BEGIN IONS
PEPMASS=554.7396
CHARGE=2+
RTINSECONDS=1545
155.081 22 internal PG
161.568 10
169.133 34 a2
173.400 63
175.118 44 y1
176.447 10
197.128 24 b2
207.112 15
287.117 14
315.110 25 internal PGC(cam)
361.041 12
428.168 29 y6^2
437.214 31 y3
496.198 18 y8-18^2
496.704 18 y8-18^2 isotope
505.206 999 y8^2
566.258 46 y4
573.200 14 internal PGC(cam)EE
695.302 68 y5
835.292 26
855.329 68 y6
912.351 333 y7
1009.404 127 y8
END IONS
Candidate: VPGC(cam)EEFDR
Certainty: very high, 99%
Lower-ranked matches: none in contention
Modified residues: carbamidomethylation on C4; Formula: C46H69N13O17S; Monoisotopic mass: 1107.4655 Da; Precursor mass error: -0.8 ppm; Intensity explained: 93%; Protein: GDP-mannose-dependent alpha-(1-6)-phosphatidylinositol monomannoside mannosyltransferase (pimB1, A0A0D8FXN8); Precursor neutral mass: 1107.465 Da; Order not shown by the fragments: F7-D8

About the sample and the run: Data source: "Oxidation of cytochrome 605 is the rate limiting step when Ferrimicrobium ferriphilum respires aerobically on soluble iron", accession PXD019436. Origin (species): Ferrimicrobium acidiphilum DSM 19497. Sample details: run type: fraction series; strain: DSM 19497; material: cells; fraction: basic reverse phase fraction 02. Proteolytic enzyme: trypsin. The instrument was Orbitrap Fusion, and the fragmentation method was HCD.